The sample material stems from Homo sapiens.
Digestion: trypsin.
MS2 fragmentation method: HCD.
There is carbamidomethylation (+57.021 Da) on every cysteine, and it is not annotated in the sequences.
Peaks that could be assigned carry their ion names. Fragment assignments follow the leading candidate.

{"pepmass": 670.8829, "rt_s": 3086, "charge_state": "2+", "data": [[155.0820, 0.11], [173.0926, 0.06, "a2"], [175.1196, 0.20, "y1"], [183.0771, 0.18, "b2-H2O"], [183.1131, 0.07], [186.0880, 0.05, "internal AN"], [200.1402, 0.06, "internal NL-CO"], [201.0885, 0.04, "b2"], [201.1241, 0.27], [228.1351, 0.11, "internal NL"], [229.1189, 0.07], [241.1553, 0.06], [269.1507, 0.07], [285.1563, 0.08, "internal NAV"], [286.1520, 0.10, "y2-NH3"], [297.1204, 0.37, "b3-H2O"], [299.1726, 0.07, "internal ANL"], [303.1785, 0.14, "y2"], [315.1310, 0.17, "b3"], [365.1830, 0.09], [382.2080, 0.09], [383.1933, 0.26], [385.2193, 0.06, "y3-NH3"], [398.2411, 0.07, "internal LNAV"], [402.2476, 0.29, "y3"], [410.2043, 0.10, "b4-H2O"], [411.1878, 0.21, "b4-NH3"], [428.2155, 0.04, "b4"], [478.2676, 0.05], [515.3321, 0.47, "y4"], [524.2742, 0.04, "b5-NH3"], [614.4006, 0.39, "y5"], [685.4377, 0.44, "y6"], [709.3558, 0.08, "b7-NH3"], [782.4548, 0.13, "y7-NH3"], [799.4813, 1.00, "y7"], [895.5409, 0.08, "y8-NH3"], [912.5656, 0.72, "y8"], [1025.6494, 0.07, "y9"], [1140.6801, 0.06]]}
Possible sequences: {"EANLLNAVIVQR at M+1": 0.75, "EAN(deam)LLNAVIVQR": 0.15}